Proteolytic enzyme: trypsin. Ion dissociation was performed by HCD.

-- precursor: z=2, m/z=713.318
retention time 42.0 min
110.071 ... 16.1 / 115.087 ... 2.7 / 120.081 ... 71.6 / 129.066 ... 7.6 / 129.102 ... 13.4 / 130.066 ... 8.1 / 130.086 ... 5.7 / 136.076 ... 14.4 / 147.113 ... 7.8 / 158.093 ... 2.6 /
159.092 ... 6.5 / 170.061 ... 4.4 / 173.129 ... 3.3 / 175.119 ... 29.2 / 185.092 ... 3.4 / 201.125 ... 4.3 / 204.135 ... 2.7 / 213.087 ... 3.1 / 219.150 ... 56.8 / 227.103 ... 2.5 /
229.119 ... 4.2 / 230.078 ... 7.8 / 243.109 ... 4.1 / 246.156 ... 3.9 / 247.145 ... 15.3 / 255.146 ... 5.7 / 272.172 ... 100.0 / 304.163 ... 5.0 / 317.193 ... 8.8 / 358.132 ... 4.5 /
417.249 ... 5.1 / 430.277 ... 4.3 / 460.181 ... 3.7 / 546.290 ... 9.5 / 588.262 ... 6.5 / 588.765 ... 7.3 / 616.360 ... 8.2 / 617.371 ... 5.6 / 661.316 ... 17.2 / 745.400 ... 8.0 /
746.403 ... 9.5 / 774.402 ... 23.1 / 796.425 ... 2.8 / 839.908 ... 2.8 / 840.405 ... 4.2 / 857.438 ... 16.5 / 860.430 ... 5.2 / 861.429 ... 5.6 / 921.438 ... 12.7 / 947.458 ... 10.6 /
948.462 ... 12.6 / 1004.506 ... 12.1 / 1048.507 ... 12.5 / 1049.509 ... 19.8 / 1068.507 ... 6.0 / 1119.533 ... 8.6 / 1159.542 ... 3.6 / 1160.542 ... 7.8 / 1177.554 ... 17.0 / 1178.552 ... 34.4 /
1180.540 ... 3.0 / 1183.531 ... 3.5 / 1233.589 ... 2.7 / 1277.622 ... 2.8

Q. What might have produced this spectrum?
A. GANDFM(ox)LDEIER - 0.90; alternatively GANDYMLDEIER - 0.10
The fragments do not clearly separate these candidates.

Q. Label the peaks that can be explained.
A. 120.081 is immonium F | 175.119 is y1 | 774.402 is y6 | 661.316 is y5 | 857.438 is y7-CH4SO | 921.438 is y7 | 1004.506 is y8-CH4SO | 546.290 is y4 | 1119.533 is y9-CH4SO | 129.066 is b2 | 1068.507 is y8 | 417.249 is y3 | 304.163 is y2 | 358.132 is b4 | 243.109 is b3 | 1183.531 is y9 | 158.093 is y1-NH3

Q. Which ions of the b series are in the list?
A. b2, b3 and b4.